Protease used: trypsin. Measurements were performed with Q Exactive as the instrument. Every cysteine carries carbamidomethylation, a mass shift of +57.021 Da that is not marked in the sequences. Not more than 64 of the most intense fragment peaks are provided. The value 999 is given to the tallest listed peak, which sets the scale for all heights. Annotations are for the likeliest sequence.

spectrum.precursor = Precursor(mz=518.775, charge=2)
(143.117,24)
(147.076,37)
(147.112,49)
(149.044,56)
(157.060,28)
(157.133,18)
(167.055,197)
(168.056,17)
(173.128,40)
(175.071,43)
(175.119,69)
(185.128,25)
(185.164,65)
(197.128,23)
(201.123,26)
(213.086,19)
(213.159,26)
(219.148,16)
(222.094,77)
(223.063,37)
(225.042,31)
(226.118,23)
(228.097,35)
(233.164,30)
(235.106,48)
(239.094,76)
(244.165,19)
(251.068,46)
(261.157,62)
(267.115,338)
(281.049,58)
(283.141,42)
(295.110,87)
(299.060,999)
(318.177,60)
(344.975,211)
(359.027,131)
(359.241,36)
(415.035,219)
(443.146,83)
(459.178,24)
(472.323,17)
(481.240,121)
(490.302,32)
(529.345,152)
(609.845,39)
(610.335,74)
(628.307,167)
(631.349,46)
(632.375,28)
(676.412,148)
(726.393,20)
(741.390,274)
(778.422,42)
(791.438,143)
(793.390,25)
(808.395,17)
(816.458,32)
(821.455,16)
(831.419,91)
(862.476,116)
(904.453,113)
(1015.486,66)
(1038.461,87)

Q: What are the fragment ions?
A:
175.12 y1 +R
359.24 y3 +LA
472.32 y4 +L
529.35 y5 +G
676.41 y6 +F
791.44 y7 +D
862.48 y8 +A
175.07 b2 +SS
157.06 b2-H2O
228.10 b3-H2O
147.08 a2

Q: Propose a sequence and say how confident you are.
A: SSADFGLLAR [high]

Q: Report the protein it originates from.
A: Exocyst complex component 3-like protein 2 (EXOC3L2, Q2M3D2), residues 100 to 109.

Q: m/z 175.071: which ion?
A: m/z 175.071 represents b2, namely the first 2 residues (SS), charge 1+.

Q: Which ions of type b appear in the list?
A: b2.